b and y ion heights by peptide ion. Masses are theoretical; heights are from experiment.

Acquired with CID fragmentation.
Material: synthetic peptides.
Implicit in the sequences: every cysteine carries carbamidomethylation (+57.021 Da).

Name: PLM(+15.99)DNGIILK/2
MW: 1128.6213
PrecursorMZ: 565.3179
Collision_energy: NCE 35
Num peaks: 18
211.144 250 b2
260.197 200 y2
358.180 190 b3
373.281 180 y3
460.250 90 y8^2
473.206 270 b4
486.365 30 y4
516.792 310 y9^2
543.386 140 y5
587.249 30 b5
644.271 40 b6
657.429 360 y6
757.355 140 b7
772.456 450 y7
870.439 230 b8
919.492 999 y8
983.523 120 b9
1032.576 130 y9

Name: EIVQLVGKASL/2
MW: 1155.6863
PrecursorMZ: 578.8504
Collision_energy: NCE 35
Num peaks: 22
219.134 150 y2
243.134 43 b2
290.171 64 y3
342.202 43 b3
344.224 43 y7^2
408.253 21 y8^2
418.266 64 y4
434.269 43 b8^2
457.787 75 y9^2
470.261 204 b4
475.287 516 y5
513.303 999 b10^2
514.329 43 y10^2
583.345 32 b5
682.413 226 b6
687.440 118 y7
739.435 64 b7
815.499 64 y8
867.530 97 b8
914.567 64 y9
938.567 344 b9
1025.599 172 b10

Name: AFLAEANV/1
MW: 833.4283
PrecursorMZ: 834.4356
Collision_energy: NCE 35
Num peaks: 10
303.166 10 y3
332.197 80 b3
403.234 120 b4
432.209 90 y4
503.246 180 y5
532.277 340 b5
603.314 999 b6
616.330 200 y6
717.357 500 b7
763.398 20 y7

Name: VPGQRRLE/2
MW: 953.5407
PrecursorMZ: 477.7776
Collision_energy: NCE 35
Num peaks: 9
197.128 53 b2
261.145 53 y2
347.709 946 b6^2
379.717 315 y6^2
382.208 158 b4
404.251 736 b7^2
417.246 210 y3
428.243 999 y7^2
538.310 53 b5

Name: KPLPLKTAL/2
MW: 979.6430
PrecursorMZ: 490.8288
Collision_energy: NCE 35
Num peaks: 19
203.139 80 y2
226.155 180 b2
304.187 160 y3
321.713 529 y6^2
339.239 420 b3
378.255 60 y7^2
389.763 70 b7^2
425.281 470 b8^2
426.781 230 y8^2
432.282 70 y4
436.292 20 b4
545.366 30 y5
549.376 140 b5
642.419 999 y6
677.471 420 b6
755.503 290 y7
778.519 80 b7
849.556 40 b8
852.555 539 y8

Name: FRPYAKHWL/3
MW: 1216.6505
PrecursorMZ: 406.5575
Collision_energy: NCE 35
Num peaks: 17
132.102 184 y1
201.118 79 b3^2
292.171 53 y4^2
304.177 210 b2
318.181 394 y2
327.690 342 y5^2
401.230 53 b3
450.746 920 b7^2
455.240 105 y3
457.748 158 y7^2
535.798 237 y8^2
543.785 999 b8^2
564.293 105 b4
583.335 105 y4
635.330 79 b5
654.372 79 y5
763.425 237 b6

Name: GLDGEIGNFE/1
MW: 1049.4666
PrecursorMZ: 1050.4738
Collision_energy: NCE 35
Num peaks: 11
409.172 47 y3
466.193 62 y4
472.204 156 b5
579.277 500 y5
585.288 390 b6
642.309 172 b7
708.320 62 y6
756.352 328 b8
765.341 125 y7
880.368 125 y8
903.421 999 b9

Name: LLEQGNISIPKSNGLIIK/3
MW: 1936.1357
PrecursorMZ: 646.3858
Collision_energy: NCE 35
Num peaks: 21
227.175 60 b2
356.218 20 b3
484.277 20 b4
485.308 110 y9^2
541.298 60 b5
541.850 80 y10^2
543.386 10 y5
585.366 60 y11^2
597.348 20 b11^2
640.864 10 b12^2
697.886 40 b13^2
698.930 30 y13^2
727.440 230 y14^2
744.461 10 y7
782.938 40 b15^2
791.470 260 y15^2
839.480 30 b16^2
855.991 999 y16^2
896.022 30 b17^2
912.533 90 y17^2
969.609 30 y9

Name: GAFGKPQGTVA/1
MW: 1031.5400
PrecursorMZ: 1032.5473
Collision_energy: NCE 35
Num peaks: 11
333.156 40 b4
461.251 50 b5
558.303 40 b6
572.304 889 y6
686.362 120 b7
700.399 50 y7
743.383 80 b8
757.420 240 y8
844.431 250 b9
904.489 140 y9
943.500 999 b10

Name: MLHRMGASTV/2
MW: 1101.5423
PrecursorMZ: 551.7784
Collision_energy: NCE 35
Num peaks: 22
219.134 40 y2
245.132 30 b2
306.166 30 y3
363.681 40 b6^2
377.203 30 y4
382.191 100 b3
399.199 90 b7^2
429.716 999 y8^2
434.225 120 y5
442.715 270 b8^2
486.258 140 y9^2
493.239 809 b9^2
538.292 120 b4
565.265 50 y6
669.332 100 b5
721.366 220 y7
726.354 50 b6
797.391 160 b7
858.425 310 y8
884.423 50 b8
971.509 30 y9
985.471 30 b9

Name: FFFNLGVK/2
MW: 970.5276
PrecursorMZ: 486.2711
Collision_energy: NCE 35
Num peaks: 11
295.144 250 b2
303.203 60 y3
412.737 20 y7^2
416.287 40 y4
442.213 70 b3
530.330 90 y5
556.255 10 b4
669.340 20 b5
677.398 999 y6
824.466 70 y7
825.429 40 b7

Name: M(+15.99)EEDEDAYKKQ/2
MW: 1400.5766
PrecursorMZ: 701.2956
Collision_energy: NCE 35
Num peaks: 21
275.171 268 y2
277.085 119 b2
403.266 134 y3
406.128 119 b3
441.222 60 y7^2
498.735 75 y8^2
521.155 373 b4
563.257 388 y9^2
566.330 164 y4
628.261 835 b10^2
637.367 999 y5
650.197 239 b5
752.394 268 y6
765.224 328 b6
836.261 179 b7
881.436 597 y7
996.463 179 y8
999.325 283 b8
1125.506 224 y9
1127.420 75 b9
1255.515 298 b10

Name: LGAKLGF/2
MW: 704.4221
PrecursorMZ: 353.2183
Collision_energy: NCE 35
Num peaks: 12
166.086 110 y1
171.113 320 b2
223.108 40 y2
242.150 30 b3
270.679 20 b6^2
336.192 50 y3
370.245 30 b4
464.287 70 y4
483.329 30 b5
535.324 709 y5
540.350 100 b6
592.345 999 y6